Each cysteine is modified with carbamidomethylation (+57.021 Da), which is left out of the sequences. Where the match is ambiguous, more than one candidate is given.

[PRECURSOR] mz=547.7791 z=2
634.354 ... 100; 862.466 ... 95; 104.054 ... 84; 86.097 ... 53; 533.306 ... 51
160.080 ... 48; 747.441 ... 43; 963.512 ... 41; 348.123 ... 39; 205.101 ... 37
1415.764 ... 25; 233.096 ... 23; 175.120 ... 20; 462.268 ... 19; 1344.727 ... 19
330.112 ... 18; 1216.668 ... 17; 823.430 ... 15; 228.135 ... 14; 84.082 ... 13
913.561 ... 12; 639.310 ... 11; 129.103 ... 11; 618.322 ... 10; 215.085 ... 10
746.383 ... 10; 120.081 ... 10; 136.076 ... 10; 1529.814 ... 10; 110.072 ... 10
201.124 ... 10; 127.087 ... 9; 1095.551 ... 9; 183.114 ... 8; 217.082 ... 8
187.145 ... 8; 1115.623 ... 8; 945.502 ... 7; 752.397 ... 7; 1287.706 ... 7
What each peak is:
86.097: imm L/I
104.054: imm M
175.120: y1
183.114: internal SL-H2O
201.124: internal SL
205.101: a2
215.085: b2-H2O
217.082: internal TD
233.096: b2
330.112: b3-H2O
348.123: b3
462.268: y4
533.306: y5
634.354: y6
747.441: y7
862.466: y8
945.502: y9-H2O
963.512: y9
Proposed peptide: MTDLTASSLR 0.99
Elemental formula: C44H79N13O17S; Matched intensity: 70%; Cleavages seen: 7 of 9; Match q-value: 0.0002; Residues whose order the peaks leave open: S7-L9

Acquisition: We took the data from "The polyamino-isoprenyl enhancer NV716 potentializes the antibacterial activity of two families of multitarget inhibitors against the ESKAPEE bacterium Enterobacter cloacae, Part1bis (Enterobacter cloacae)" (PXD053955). This sample is of Enterobacter cloacae origin. Cells treated overnight with probe plus NV716 were bead-lysed, clicked to desthiobiotin-PEG3-azide and enriched on streptavidin. Proteins ran briefly into a NuPAGE gel and were trypsin digested. LC-MS/MS ran on a Q Exactive Plus with HCD, label-free quantification. The sample: strain: ATCC 23355; material: cell lysate; extract: streptavidin enrichment of click-labelled proteins. The peptides result from digestion with trypsin. Data acquired on Q Exactive Plus. Fragment m/z values are singly charged equivalents where a charge could be assigned, and as recorded otherwise.